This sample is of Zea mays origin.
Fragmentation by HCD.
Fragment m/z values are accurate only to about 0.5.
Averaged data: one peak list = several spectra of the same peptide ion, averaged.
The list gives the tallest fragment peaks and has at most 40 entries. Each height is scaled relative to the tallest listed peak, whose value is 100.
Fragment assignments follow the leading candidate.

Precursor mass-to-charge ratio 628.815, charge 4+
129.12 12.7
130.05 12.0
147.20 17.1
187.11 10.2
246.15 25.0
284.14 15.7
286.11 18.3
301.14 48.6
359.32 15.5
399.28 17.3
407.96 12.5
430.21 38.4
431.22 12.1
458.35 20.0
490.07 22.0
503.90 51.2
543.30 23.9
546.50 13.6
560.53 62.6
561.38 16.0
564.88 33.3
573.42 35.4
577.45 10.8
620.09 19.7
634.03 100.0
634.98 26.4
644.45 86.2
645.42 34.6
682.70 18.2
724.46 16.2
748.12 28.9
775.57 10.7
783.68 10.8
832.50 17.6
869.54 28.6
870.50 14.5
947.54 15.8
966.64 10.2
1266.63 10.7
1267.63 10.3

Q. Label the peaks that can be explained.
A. 147.20 = y1 +K, 246.15 = y2 +V, 359.32 = y3 +I, 458.35 = y4 +V, 573.42 = y5 +D, 644.45 = y6 +A, 775.57 = y7 +M, 832.50 = y8 +G, 947.54 = y9 +D, 301.14 = b2 +YH, 430.21 = b3 +E, 543.30 = b4 +L, 503.90 = b9²⁺, 560.53 = b10²⁺ +L, 1266.63 = b11 +F, 634.03 = b11²⁺, 682.70 = b12²⁺ +P, 748.12 = b13²⁺ +M, 129.12 = y1-H2O, 869.54 = b8 or b16²⁺, 431.22 = b3 13C, 645.42 = y6 13C, 1267.63 = b11 13C

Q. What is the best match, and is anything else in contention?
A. YHELPTAGHLFPMADGMADVIVK - 99%